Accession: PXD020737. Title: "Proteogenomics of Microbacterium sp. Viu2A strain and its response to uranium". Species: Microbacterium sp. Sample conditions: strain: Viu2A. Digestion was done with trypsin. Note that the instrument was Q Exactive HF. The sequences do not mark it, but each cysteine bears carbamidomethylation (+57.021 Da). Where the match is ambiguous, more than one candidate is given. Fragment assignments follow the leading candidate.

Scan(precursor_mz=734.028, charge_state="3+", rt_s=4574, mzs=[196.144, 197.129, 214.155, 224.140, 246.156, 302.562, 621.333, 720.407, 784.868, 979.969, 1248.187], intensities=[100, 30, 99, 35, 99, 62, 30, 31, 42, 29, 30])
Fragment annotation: 214.16 is a2 | 224.14 is b2-H2O | 246.16 is y2 | 621.33 is y5 | 720.41 is y6 | 784.87 is y13²⁺ | 979.97 is y16²⁺
Candidate sequences: {"QIVQYPDRYSDDVFVEAR": "strong, 90%"}
Monoisotopic mass: 2199.0596 Da | Intensity explained: 62% | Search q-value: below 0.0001 | From protein: Prephenate dehydratase (pheA, A0ACD4B4W1) | Position in protein: 283-300 | Precursor neutral mass: 2199.062 Da | Order not shown by the fragments: Q1-I2, V3-Y5, P6-D12, F14-E16, A17-R18